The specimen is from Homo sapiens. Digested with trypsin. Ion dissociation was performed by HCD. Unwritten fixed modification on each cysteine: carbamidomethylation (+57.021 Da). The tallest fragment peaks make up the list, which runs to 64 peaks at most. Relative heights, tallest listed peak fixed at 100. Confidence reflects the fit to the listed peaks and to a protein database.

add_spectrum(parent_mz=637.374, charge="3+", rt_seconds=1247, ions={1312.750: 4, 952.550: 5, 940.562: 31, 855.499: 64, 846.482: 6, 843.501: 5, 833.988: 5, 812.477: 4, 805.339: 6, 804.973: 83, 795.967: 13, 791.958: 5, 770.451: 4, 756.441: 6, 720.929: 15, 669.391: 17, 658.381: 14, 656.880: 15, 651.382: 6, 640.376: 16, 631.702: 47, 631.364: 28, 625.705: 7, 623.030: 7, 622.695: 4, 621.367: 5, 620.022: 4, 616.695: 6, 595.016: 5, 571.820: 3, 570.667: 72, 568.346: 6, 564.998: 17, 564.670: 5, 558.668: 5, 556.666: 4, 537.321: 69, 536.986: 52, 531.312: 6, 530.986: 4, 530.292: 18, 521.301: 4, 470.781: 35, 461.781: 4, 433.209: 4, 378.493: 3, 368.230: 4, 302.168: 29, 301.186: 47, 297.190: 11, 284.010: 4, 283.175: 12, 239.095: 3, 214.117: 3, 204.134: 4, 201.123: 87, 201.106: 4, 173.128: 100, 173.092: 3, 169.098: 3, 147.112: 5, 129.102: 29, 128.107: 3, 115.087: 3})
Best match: TVTPAKAVTTPGKKGATPGK (0.99)
Modified residues: none | Calculated monoisotopic mass: 1909.0997 Da | Matched intensity: 89% | Bonds covered: 15 of 19 | Source protein: Nucleolin (NCL, P19338) | Protein positions: 97-116 | Measured neutral mass: 1909.100 Da
Labelled peaks: 173.128 a2, 201.123 b2, 804.973 y17++, 570.667 y18+++, 537.321 y17+++ isotope, 855.499 y18++, 536.986 y17+++, 631.702 parent-NH3+++, 301.186 y3, 470.781 y10++, 940.562 y10, 129.102 y1-H2O, 302.168 b3, 631.364 parent-H2O+++, 530.292 y6, 669.391 b7, 640.376 y7-H2O, 720.929 y15++, 656.880 y14++, 658.381 y7, 795.967 y17-H2O++, 283.175 y3-H2O, 297.190 internal-PAK, 846.482 y18-H2O++, 568.346 internal-PAKAVT, 756.441 y16++, 651.382 b7-H2O, 843.501 y9, 147.112 y1, 952.550 b10-H2O, 621.367 y13++, 1312.750 y14, 461.781 y10-H2O++, 204.134 y2, 521.301 y11++, 368.230 internal-PAKA, 571.820 y12++, 173.092 internal-AT, 169.098 internal-PA